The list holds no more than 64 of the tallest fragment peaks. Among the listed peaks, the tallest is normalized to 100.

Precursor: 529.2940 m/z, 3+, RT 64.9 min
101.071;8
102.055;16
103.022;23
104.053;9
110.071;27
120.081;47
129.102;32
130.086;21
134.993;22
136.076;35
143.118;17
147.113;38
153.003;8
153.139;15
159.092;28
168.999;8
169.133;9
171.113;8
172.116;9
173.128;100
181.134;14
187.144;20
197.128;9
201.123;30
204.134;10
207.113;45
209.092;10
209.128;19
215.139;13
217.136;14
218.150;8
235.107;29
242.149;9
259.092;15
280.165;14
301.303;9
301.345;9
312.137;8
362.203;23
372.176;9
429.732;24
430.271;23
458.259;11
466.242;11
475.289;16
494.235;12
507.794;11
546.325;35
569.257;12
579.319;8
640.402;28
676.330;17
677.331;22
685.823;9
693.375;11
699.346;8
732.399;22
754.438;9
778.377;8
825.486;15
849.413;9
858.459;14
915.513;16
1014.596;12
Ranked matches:
1. SIEEIVSFQHLRK - 0.90
Modified residues: none; Formula: C71H116N20O21; Calculated monoisotopic mass: 1584.8624 Da; Explained intensity: 33%; Backbone bonds with an ion: 4 of 12; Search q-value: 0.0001; Protein: Volume-regulated anion channel subunit LRRC8C (Lrrc8c, Q8R502); Taxon: Mus musculus; Neutral mass: 1584.860 Da
Annotated peaks: {"101.071": "imm Q", "102.055": "imm E", "110.071": "imm H", "120.081": "imm F", "129.102": "y(1)-H2O", "130.086": "y(1)-NH3", "147.113": "y(1)", "173.128": "a(2)", "201.123": "b(2)", "372.176": "internal IEE", "458.259": "y(7)(2+)", "507.794": "y(8)(2+)", "693.375": "y(11)(2+)", "915.513": "y(7)"}

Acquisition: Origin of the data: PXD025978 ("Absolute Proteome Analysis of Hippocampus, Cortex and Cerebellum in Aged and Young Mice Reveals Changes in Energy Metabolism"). The analysed material came from Mus musculus. Sample conditions: strain: C57BL/10J; extract: SDS lysate, MED FASP LysC and trypsin digest. Digestion was done with trypsin. Recorded with HCD fragmentation (instrument: Q Exactive HF).